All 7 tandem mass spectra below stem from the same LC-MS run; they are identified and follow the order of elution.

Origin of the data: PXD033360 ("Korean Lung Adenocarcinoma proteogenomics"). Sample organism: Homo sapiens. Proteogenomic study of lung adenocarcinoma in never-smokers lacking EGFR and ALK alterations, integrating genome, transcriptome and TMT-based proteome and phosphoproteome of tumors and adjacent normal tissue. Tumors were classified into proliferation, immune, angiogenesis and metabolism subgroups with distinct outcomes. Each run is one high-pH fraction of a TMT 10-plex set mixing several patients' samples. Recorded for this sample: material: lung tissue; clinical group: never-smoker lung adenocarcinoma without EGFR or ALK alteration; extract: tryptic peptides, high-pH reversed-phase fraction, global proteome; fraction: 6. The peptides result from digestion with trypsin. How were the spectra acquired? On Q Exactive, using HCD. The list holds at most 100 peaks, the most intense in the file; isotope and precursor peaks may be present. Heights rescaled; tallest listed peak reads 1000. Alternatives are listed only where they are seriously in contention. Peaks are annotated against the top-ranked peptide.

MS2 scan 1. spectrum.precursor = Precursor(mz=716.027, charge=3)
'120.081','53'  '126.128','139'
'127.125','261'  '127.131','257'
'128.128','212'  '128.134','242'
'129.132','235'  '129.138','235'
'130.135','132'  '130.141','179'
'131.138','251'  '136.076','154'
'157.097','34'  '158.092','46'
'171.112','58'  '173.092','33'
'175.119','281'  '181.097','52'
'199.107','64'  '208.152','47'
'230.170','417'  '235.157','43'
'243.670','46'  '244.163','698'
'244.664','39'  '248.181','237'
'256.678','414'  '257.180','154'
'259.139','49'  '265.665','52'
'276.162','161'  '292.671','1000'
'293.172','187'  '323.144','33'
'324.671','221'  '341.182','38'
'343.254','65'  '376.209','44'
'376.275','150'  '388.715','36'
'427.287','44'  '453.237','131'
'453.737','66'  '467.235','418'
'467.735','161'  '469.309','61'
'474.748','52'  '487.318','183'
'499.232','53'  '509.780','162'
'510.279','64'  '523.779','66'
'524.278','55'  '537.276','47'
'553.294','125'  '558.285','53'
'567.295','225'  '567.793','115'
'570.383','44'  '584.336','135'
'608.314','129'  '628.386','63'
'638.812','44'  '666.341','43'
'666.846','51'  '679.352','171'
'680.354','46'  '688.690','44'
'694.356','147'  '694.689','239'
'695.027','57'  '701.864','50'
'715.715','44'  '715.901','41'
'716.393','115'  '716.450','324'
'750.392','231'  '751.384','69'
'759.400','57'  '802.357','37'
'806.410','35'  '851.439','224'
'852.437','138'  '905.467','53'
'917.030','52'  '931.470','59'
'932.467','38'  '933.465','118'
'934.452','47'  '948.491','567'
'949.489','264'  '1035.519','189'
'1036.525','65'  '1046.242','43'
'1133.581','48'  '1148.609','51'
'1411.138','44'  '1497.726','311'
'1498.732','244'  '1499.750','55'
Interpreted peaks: 175.119 -> y1 | 276.162 -> y2 | 537.276 -> y4 | 608.314 -> y5 | 679.352 -> y6 | 750.392 -> y7 | 851.439 -> y8 | 948.491 -> y9 | 474.748 -> y9(2+) | 1035.519 -> y10 | 1148.609 -> y11 | 1497.726 -> y14 | 324.671 -> b3(2+) | 499.232 -> b6(2+) | 158.092 -> y1-NH3 | 259.139 -> y2-NH3 | 931.470 -> y9-NH3 | 469.309 -> b2-CH4SO | 584.336 -> b3-CH4SO | 933.465 -> b6-CH4SO | 1133.581 -> b8-CH4SO | 638.812 -> b9-H2O(2+) | 694.356 -> prec-CH4SO(3+) | 341.182 -> internal PTAA | 120.081 -> F immonium | 136.076 -> Y immonium | 230.170 -> whole tag | 126.128 -> tag reporter | 127.125 -> tag reporter | 127.131 -> tag reporter | 128.128 -> tag reporter | 128.134 -> tag reporter | 129.132 -> tag reporter | 129.138 -> tag reporter | 130.135 -> tag reporter | 130.141 -> tag reporter | 131.138 -> tag reporter | 680.354 -> y6 isotope | 694.689 -> prec-CH4SO(3+) isotope | 695.027 -> prec-CH4SO(3+) 2nd isotope | 852.437 -> y8 isotope | 932.467 -> y9-NH3 isotope | 949.489 -> y9 isotope | 1036.525 -> y10 isotope | 1498.732 -> y14 isotope
Top candidate: (tmt)-M(ox)RN(deam)GYELSPTAAANFTR via the M+1 peak (confidence 90%)
Mods: a TMT 6/10/11-plex tag on the N-terminus, oxidation on M1 and deamidation on N3
Organism: Homo sapiens

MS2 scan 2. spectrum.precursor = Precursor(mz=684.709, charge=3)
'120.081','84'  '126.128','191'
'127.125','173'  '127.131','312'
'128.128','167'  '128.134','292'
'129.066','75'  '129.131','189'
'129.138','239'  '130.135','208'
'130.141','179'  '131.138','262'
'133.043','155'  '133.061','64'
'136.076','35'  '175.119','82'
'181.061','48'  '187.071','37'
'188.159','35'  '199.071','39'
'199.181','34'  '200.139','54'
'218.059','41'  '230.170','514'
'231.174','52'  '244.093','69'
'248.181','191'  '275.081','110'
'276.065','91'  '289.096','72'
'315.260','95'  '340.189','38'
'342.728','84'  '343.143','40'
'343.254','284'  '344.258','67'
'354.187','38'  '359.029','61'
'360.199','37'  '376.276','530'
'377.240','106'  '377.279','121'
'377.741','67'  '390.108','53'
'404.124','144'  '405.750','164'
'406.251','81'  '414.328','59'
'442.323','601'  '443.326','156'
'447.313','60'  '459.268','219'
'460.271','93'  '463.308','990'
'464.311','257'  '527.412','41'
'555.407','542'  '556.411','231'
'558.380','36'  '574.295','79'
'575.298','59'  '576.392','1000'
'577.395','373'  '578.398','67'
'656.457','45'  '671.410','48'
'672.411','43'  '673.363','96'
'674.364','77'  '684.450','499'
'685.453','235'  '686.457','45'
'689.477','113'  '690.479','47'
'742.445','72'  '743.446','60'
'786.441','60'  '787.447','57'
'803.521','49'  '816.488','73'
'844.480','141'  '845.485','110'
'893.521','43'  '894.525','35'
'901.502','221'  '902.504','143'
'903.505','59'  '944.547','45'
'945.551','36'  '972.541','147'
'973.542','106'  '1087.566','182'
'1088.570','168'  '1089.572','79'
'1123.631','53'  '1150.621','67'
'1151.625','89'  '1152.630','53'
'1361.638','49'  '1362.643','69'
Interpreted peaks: 376.276 -> y1 | 463.308 -> y2 | 576.392 -> y3 | 689.477 -> y4 | 803.521 -> y5 | 343.254 -> b1 | 442.323 -> b2 | 555.407 -> b3 | 844.480 -> b5 | 901.502 -> b6 | 972.541 -> b7 | 1087.566 -> b8 | 1361.638 -> b10 | 558.380 -> y3-H2O | 315.260 -> a1 | 414.328 -> a2 | 527.412 -> a3 | 816.488 -> a5 | 944.547 -> a7 | 129.066 -> internal GA | 187.071 -> internal AD | 218.059 -> internal C(cam)G | 244.093 -> internal GAD | 275.081 -> internal C(cam)N | 276.065 -> internal DC(cam) | 289.096 -> internal C(cam)GA | 390.108 -> internal DC(cam)N | 404.124 -> internal C(cam)GAD | 133.043 -> C(cam) immonium | 230.170 -> whole tag | 126.128 -> tag reporter | 127.125 -> tag reporter | 127.131 -> tag reporter | 128.128 -> tag reporter | 128.134 -> tag reporter | 129.131 -> tag reporter | 129.138 -> tag reporter | 130.135 -> tag reporter | 130.141 -> tag reporter | 131.138 -> tag reporter | 231.174 -> whole tag isotope | 344.258 -> b1 isotope | 377.279 -> y1 isotope | 443.326 -> b2 isotope | 464.311 -> y2 isotope | 556.411 -> b3 isotope | 577.395 -> y3 isotope | 578.398 -> y3 2nd isotope | 690.479 -> y4 isotope | 845.485 -> b5 isotope | 902.504 -> b6 isotope | 903.505 -> b6 2nd isotope | 945.551 -> a7 isotope | 973.542 -> b7 isotope | 1088.570 -> b8 isotope | 1089.572 -> b8 2nd isotope | 1362.643 -> b10 isotope
Top candidate: (tmt)-LVIEC(cam)GADC(cam)NILSK(tmt) via the M+2 peak (confidence 99%)
Mods: a TMT 6/10/11-plex tag on the N-terminus, carbamidomethylation on C5, carbamidomethylation on C9 and a TMT 6/10/11-plex tag on K14
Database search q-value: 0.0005
Organism: Homo sapiens

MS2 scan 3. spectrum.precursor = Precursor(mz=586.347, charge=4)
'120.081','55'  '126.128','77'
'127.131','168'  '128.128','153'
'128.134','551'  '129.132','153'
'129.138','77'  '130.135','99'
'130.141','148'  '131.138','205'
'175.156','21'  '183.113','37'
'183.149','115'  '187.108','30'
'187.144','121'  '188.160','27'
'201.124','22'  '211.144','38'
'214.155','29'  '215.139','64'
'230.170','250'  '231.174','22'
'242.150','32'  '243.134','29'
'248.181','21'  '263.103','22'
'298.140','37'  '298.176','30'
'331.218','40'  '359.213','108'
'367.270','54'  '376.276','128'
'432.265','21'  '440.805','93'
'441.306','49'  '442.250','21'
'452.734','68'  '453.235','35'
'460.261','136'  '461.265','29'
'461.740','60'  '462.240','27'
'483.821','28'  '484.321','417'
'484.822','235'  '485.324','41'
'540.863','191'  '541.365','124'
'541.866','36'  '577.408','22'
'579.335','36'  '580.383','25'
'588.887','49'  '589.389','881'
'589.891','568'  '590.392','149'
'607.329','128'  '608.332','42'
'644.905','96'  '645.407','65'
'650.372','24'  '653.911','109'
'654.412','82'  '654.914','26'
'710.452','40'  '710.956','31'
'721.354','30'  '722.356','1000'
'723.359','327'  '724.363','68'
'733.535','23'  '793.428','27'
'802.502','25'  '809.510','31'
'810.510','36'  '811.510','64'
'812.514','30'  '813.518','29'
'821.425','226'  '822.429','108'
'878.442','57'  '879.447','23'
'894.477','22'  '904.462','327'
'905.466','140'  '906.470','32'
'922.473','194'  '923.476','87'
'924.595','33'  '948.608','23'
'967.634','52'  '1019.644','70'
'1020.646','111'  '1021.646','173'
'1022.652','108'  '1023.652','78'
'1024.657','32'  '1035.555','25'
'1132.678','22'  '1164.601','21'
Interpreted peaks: 376.276 -> y1 | 733.535 -> y2 | 367.270 -> y2(2+) | 440.805 -> y3(2+) | 967.634 -> y4 | 484.321 -> y4(2+) | 540.863 -> y5(2+) | 589.389 -> y6(2+) | 653.911 -> y7(2+) | 710.452 -> y8(2+) | 810.510 -> y10(2+) | 359.213 -> b1 | 460.261 -> b2 | 607.329 -> b3 | 722.356 -> b4 | 821.425 -> b5 | 922.473 -> b6 | 1035.555 -> b7 | 1164.601 -> b8 | 580.383 -> y6-H2O(2+) | 644.905 -> y7-H2O(2+) | 442.250 -> b2-H2O | 904.462 -> b6-H2O | 331.218 -> a1 | 432.265 -> a2 | 579.335 -> a3 | 793.428 -> a5 | 894.477 -> a6 | 183.113 -> internal VT-H2O | 183.149 -> internal PL-CO | 187.144 -> internal TL-CO | 201.124 -> internal VT | 211.144 -> internal PL | 215.139 -> internal TL | 243.134 -> internal LE | 263.103 -> internal FD | 298.176 -> internal PLS | 802.502 -> internal PLSFK(tmt) | 120.081 -> F immonium | 230.170 -> whole tag | 126.128 -> tag reporter | 127.131 -> tag reporter | 128.128 -> tag reporter | 128.134 -> tag reporter | 129.132 -> tag reporter | 129.138 -> tag reporter | 130.135 -> tag reporter | 130.141 -> tag reporter | 131.138 -> tag reporter | 231.174 -> whole tag isotope | 441.306 -> y3(2+) isotope | 461.265 -> b2 isotope | 484.822 -> y4(2+) isotope | 485.324 -> y4(2+) 2nd isotope | 541.365 -> y5(2+) isotope | 541.866 -> y5(2+) 2nd isotope | 589.891 -> y6(2+) isotope | 590.392 -> y6(2+) 2nd isotope | 608.332 -> b3 isotope | 645.407 -> y7-H2O(2+) isotope | 654.412 -> y7(2+) isotope | 654.914 -> y7(2+) 2nd isotope | 710.956 -> y8(2+) isotope | 723.359 -> b4 isotope | 724.363 -> b4 2nd isotope | 822.429 -> b5 isotope | 905.466 -> b6-H2O isotope | 906.470 -> b6-H2O 2nd isotope | 923.476 -> b6 isotope
Top candidate: (tmt)-ETFDVTLEPLSFK(tmt)K(tmt) via the M+1 peak (confidence 99%)
Mods: a TMT 6/10/11-plex tag on the N-terminus, a TMT 6/10/11-plex tag on K13 and a TMT 6/10/11-plex tag on K14
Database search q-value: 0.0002
Organism: Homo sapiens

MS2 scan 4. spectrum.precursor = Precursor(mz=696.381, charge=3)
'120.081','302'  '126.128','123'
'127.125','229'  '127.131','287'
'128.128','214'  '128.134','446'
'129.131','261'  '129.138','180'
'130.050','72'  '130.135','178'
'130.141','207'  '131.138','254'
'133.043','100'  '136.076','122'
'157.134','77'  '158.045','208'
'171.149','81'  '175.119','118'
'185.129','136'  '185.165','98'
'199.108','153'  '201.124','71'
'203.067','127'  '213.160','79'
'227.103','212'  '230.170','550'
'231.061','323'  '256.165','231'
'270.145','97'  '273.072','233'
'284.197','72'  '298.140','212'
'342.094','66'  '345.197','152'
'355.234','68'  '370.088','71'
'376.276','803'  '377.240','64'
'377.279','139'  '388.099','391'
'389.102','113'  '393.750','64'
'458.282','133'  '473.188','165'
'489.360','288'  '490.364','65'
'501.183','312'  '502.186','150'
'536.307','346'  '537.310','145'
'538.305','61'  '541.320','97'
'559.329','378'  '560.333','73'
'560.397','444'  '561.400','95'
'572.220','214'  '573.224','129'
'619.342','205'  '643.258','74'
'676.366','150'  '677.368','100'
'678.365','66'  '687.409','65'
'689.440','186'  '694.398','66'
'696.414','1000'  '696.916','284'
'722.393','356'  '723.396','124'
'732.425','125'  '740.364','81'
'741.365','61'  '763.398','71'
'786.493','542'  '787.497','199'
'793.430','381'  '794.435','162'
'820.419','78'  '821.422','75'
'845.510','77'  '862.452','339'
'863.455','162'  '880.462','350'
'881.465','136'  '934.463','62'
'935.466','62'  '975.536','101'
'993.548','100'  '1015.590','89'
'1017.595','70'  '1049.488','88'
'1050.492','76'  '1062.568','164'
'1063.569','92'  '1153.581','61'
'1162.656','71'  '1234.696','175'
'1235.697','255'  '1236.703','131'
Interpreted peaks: 376.276 -> y1 | 489.360 -> y2 | 560.397 -> y3 | 689.440 -> y4 | 786.493 -> y5 | 393.750 -> y5(2+) | 345.197 -> b1 | 458.282 -> b2 | 559.329 -> b3 | 722.393 -> b4 | 793.430 -> b5 | 880.462 -> b6 | 993.548 -> b7 | 1153.581 -> b8 | 541.320 -> b3-H2O | 862.452 -> b6-H2O | 975.536 -> b7-H2O | 694.398 -> a4 | 298.140 -> internal PEA | 120.081 -> F immonium | 133.043 -> C(cam) immonium | 136.076 -> Y immonium | 230.170 -> whole tag | 126.128 -> tag reporter | 127.125 -> tag reporter | 127.131 -> tag reporter | 128.128 -> tag reporter | 128.134 -> tag reporter | 129.131 -> tag reporter | 129.138 -> tag reporter | 130.135 -> tag reporter | 130.141 -> tag reporter | 131.138 -> tag reporter | 377.279 -> y1 isotope | 490.364 -> y2 isotope | 560.333 -> b3 isotope | 561.400 -> y3 isotope | 723.396 -> b4 isotope | 787.497 -> y5 isotope | 794.435 -> b5 isotope | 863.455 -> b6-H2O isotope | 881.465 -> b6 isotope
Top candidate: (tmt)-DLTYASLC(cam)FPEAIK(tmt) via the M+1 peak (confidence 99%)
Mods: a TMT 6/10/11-plex tag on the N-terminus, carbamidomethylation on C8 and a TMT 6/10/11-plex tag on K14
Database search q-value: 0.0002
Organism: Homo sapiens

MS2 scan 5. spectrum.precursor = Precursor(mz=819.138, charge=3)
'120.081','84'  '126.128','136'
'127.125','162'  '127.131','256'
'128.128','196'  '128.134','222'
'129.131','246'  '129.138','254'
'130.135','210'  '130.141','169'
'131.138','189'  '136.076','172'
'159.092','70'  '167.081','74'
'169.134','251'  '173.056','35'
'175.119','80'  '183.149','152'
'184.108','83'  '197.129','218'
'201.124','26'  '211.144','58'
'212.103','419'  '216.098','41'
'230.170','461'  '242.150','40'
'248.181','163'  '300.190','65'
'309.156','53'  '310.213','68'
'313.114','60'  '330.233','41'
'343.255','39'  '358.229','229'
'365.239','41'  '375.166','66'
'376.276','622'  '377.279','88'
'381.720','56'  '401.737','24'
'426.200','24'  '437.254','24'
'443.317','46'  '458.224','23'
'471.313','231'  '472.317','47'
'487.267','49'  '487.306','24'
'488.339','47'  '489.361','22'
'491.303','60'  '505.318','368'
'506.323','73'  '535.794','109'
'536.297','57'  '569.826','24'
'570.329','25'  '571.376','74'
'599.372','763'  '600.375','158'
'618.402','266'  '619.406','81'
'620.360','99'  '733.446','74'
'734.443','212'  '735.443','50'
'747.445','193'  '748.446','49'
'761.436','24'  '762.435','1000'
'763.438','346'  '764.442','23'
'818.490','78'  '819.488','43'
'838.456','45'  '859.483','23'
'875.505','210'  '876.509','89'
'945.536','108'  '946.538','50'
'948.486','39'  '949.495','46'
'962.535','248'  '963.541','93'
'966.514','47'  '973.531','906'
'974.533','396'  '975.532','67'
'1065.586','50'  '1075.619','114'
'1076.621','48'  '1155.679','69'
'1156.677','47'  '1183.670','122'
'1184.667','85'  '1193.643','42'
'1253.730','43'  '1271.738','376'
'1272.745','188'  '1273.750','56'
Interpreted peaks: 376.276 -> y1 | 505.318 -> y2 | 618.402 -> y3 | 747.445 -> y4 | 875.505 -> y6 | 962.535 -> y7 | 1075.619 -> y8 | 1271.738 -> y10 | 358.229 -> b1 | 471.313 -> b2 | 599.372 -> b3 | 762.435 -> b4 | 859.483 -> b5 | 973.531 -> b6 | 1183.670 -> b8 | 487.306 -> y2-H2O | 1253.730 -> y10-H2O | 330.233 -> a1 | 443.317 -> a2 | 571.376 -> a3 | 734.443 -> a4 | 945.536 -> a6 | 1155.679 -> a8 | 169.134 -> internal PV-CO | 183.149 -> internal PL-CO | 184.108 -> internal PN-CO | 197.129 -> internal PV | 201.124 -> internal LS | 211.144 -> internal PL | 212.103 -> internal PN | 216.098 -> internal SGA | 242.150 -> internal LQ | 300.190 -> internal VLS | 309.156 -> internal PNP | 310.213 -> internal LPV | 375.166 -> internal YPN | 136.076 -> Y immonium | 230.170 -> whole tag | 126.128 -> tag reporter | 127.125 -> tag reporter | 127.131 -> tag reporter | 128.128 -> tag reporter | 128.134 -> tag reporter | 129.131 -> tag reporter | 129.138 -> tag reporter | 130.135 -> tag reporter | 130.141 -> tag reporter | 131.138 -> tag reporter | 377.279 -> y1 isotope | 472.317 -> b2 isotope | 506.323 -> y2 isotope | 600.375 -> b3 isotope | 619.406 -> y3 isotope | 735.443 -> a4 isotope | 748.446 -> y4 isotope | 763.438 -> b4 isotope | 764.442 -> b4 2nd isotope | 876.509 -> y6 isotope | 946.538 -> a6 isotope | 963.541 -> y7 isotope | 974.533 -> b6 isotope | 975.532 -> b6 2nd isotope | 1076.621 -> y8 isotope | 1156.677 -> a8 isotope | 1184.667 -> b8 isotope | 1272.745 -> y10 isotope | 1273.750 -> y10 2nd isotope
Top candidate: (tmt)-QLQYPNPLPVLSGAELEK(tmt) via the M+1 peak (confidence 99%)
Mods: a TMT 6/10/11-plex tag on the N-terminus and a TMT 6/10/11-plex tag on K18
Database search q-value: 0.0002
Organism: Homo sapiens

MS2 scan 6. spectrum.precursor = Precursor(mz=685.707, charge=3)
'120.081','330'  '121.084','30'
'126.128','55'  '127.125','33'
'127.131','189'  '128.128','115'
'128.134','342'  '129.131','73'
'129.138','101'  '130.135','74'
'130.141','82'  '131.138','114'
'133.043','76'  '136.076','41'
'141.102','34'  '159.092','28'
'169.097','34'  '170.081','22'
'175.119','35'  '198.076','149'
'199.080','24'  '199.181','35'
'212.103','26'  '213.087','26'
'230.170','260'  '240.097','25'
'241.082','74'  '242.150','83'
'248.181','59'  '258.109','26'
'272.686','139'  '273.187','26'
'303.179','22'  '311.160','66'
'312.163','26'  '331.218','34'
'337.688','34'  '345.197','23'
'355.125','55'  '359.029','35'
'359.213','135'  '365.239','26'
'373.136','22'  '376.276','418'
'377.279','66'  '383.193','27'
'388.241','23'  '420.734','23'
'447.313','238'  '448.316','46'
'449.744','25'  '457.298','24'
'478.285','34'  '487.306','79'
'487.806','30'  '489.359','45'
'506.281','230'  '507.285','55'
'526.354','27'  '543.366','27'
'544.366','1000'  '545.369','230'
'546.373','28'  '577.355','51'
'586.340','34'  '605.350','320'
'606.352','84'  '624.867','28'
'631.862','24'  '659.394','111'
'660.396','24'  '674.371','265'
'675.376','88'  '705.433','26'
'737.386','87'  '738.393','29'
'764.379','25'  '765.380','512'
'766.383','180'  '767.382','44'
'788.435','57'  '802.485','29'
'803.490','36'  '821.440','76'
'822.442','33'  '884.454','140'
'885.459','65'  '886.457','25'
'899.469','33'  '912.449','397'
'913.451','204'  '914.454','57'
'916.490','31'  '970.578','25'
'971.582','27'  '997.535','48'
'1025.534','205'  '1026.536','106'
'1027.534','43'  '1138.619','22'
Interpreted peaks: 376.276 -> y1 | 447.313 -> y2 | 544.366 -> y3 | 272.686 -> y3(2+) | 659.394 -> y4 | 788.435 -> y5 | 916.490 -> y6 | 359.213 -> b1 | 506.281 -> b2 | 605.350 -> b3 | 765.380 -> b4 | 912.449 -> b5 | 1025.534 -> b6 | 1138.619 -> b7 | 526.354 -> y3-H2O | 899.469 -> y6-NH3 | 449.744 -> y6-H2O(2+) | 331.218 -> a1 | 478.285 -> a2 | 577.355 -> a3 | 737.386 -> a4 | 884.454 -> a5 | 997.535 -> a6 | 141.102 -> internal PA-CO | 169.097 -> internal PA | 213.087 -> internal DP | 240.097 -> internal QE-H2O | 242.150 -> internal LQ | 258.109 -> internal QE | 355.125 -> internal QED-H2O | 373.136 -> internal QED | 120.081 -> F immonium | 133.043 -> C(cam) immonium | 230.170 -> whole tag | 126.128 -> tag reporter | 127.125 -> tag reporter | 127.131 -> tag reporter | 128.128 -> tag reporter | 128.134 -> tag reporter | 129.131 -> tag reporter | 129.138 -> tag reporter | 130.135 -> tag reporter | 130.141 -> tag reporter | 131.138 -> tag reporter | 121.084 -> F immonium isotope | 273.187 -> y3(2+) isotope | 377.279 -> y1 isotope | 448.316 -> y2 isotope | 507.285 -> b2 isotope | 545.369 -> y3 isotope | 546.373 -> y3 2nd isotope | 606.352 -> b3 isotope | 660.396 -> y4 isotope | 738.393 -> a4 isotope | 766.383 -> b4 isotope | 767.382 -> b4 2nd isotope | 885.459 -> a5 isotope | 886.457 -> a5 2nd isotope | 913.451 -> b5 isotope | 914.454 -> b5 2nd isotope | 1026.536 -> b6 isotope | 1027.534 -> b6 2nd isotope
Top candidate: (tmt)-EFVC(cam)FLLQEDPAK(tmt) via the M+1 peak (confidence 99%)
Mods: a TMT 6/10/11-plex tag on the N-terminus, carbamidomethylation on C4 and a TMT 6/10/11-plex tag on K13
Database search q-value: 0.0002
Organism: Homo sapiens

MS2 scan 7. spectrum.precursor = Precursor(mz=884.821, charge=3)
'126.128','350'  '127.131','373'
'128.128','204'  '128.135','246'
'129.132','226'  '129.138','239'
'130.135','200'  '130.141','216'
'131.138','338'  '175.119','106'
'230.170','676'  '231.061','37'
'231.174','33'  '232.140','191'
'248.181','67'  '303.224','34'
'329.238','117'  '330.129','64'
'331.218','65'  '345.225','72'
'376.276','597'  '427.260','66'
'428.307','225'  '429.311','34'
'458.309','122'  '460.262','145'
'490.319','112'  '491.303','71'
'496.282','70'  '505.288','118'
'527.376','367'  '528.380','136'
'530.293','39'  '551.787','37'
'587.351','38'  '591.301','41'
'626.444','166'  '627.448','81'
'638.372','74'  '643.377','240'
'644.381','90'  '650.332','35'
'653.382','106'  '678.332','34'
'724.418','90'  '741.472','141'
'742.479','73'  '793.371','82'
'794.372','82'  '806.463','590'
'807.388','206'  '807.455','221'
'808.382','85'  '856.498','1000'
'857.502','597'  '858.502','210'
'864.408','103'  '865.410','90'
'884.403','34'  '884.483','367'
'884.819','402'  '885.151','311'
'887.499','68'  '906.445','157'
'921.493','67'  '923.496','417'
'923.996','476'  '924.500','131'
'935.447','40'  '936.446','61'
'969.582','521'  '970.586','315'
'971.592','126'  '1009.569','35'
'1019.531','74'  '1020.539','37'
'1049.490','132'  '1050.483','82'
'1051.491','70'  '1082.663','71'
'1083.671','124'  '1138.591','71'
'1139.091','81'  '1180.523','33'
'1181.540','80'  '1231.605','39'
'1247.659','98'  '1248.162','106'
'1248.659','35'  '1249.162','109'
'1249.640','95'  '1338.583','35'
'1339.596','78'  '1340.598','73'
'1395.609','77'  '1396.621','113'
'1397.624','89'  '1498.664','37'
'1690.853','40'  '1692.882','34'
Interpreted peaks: 376.276 -> y1 | 491.303 -> y2 | 638.372 -> y3 | 806.463 -> y5 | 921.493 -> y6 | 331.218 -> b1 | 460.262 -> b2 | 591.301 -> b3 | 678.332 -> b4 | 906.445 -> b6 | 1019.531 -> b7 | 923.496 -> b14(2+) | 1138.591 -> b18(2+) | 1231.605 -> b9-H2O | 303.224 -> a1 | 884.483 -> prec(3+) | 230.170 -> whole tag | 126.128 -> tag reporter | 127.131 -> tag reporter | 128.128 -> tag reporter | 128.135 -> tag reporter | 129.132 -> tag reporter | 129.138 -> tag reporter | 130.135 -> tag reporter | 130.141 -> tag reporter | 131.138 -> tag reporter | 231.174 -> whole tag isotope | 884.819 -> prec(3+) isotope | 885.151 -> prec(3+) 2nd isotope | 923.996 -> b14(2+) isotope | 924.500 -> b14(2+) 2nd isotope | 1020.539 -> b7 isotope | 1139.091 -> b18(2+) isotope
Top candidate: (tmt)-TEMSEVLTEILRVDPAFDK(tmt) via the M+1 peak (confidence 99%)
Mods: a TMT 6/10/11-plex tag on the N-terminus and a TMT 6/10/11-plex tag on K19
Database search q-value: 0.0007
Organism: Homo sapiens